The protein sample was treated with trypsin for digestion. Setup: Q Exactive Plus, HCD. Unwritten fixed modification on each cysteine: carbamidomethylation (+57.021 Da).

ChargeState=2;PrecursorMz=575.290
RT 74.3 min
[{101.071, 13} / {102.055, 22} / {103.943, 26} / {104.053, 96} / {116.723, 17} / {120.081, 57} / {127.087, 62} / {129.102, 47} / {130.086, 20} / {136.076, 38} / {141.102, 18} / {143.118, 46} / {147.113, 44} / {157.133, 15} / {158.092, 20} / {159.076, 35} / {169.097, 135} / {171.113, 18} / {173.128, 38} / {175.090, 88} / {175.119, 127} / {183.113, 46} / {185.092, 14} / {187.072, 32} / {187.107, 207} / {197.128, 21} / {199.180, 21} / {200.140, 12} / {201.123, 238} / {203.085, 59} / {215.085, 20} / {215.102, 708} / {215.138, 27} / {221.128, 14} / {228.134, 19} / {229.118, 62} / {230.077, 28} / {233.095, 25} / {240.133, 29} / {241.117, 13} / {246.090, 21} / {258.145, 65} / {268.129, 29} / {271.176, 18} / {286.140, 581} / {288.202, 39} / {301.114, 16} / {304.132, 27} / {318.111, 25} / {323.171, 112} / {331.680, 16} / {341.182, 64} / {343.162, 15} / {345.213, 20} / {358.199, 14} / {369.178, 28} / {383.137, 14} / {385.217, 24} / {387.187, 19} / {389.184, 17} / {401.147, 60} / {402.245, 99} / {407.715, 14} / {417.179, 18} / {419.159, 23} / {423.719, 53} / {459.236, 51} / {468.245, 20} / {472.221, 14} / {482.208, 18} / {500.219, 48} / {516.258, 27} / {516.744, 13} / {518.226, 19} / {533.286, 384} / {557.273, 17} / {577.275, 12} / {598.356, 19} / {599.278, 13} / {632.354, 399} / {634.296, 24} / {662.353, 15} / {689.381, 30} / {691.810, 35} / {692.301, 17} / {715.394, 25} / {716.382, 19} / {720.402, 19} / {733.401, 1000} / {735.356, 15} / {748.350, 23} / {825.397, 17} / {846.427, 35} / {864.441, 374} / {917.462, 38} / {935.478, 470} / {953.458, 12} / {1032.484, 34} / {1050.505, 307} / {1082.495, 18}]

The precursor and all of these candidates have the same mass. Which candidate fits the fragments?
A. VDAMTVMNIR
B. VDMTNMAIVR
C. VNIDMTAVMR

VDAMTVMNIR (A). Match counts for b and y ions: 14 for A, 5 for B and 2 for C.

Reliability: 0.99
Labelled peaks: [(104.05, "imm M"), (158.09, "y1-NH3+"), (159.08, "internal DA-CO"), (173.13, "internal TV-CO"), (175.09, "internal AM-CO"), (175.12, "y1+"), (183.11, "internal TV-H2O"), (187.07, "internal DA"), (187.11, "a2+"), (200.14, "internal NI-CO"), (201.12, "internal TV"), (203.09, "internal AM"), (215.09, "internal MT-H2O"), (215.10, "b2+"), (228.13, "internal NI"), (233.10, "internal MT"), (246.09, "internal MN"), (258.15, "a3+"), (268.13, "b3-H2O+"), (271.18, "y2-NH3+"), (286.14, "b3+"), (288.20, "y2+"), (304.13, "internal AMT"), (318.11, "internal DAM"), (358.20, "y6-H2O++"), (385.22, "y3-NH3+"), (389.18, "a4+"), (402.25, "y3+"), (417.18, "b4+"), (419.16, "internal DAMT"), (423.72, "y7-H2O++"), (459.24, "y8-H2O++"), (468.25, "y8++"), (500.22, "b5-H2O+"), (516.26, "y4-NH3+"), (518.23, "b5+"), (533.29, "y4+"), (632.35, "y5+"), (715.39, "y6-H2O+"), (716.38, "y6-NH3+"), (733.40, "y6+"), (846.43, "y7-H2O+"), (864.44, "y7+"), (917.46, "y8-H2O+"), (935.48, "y8+"), (1050.51, "y9+")]